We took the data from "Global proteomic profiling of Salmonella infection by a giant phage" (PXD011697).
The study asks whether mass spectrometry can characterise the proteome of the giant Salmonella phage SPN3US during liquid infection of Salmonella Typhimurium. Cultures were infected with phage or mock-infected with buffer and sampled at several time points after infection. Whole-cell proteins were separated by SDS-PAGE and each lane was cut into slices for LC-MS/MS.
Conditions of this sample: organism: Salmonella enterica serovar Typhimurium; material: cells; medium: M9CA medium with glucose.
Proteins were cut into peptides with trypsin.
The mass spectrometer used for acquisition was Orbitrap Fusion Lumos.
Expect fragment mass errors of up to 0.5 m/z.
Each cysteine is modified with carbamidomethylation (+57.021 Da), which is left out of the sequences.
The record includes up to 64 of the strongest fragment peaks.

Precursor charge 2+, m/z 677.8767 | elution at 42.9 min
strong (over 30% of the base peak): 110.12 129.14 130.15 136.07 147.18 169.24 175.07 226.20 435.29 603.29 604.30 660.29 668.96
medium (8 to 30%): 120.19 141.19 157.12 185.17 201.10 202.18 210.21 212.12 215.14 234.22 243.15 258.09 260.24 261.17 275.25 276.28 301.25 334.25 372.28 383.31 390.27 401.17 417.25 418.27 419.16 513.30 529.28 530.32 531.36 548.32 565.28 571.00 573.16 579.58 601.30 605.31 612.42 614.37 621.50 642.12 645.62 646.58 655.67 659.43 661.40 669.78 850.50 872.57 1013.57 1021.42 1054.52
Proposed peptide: (+26.02)-LGHTIQEQFKK
Estimated confidence: 65%
Neutral mass: 1353.739 Da
Interpreted peaks:
147.18  y1
275.25  y2
1021.42  y8
334.25  b3
435.29  b4
548.32  b5
129.14  y1-H2O
417.25  b4-H2O
530.32  b5-H2O
659.43  b6-NH3
169.24  a2
668.96  prec-H2O^2+
110.12  immonium H
120.19  immonium F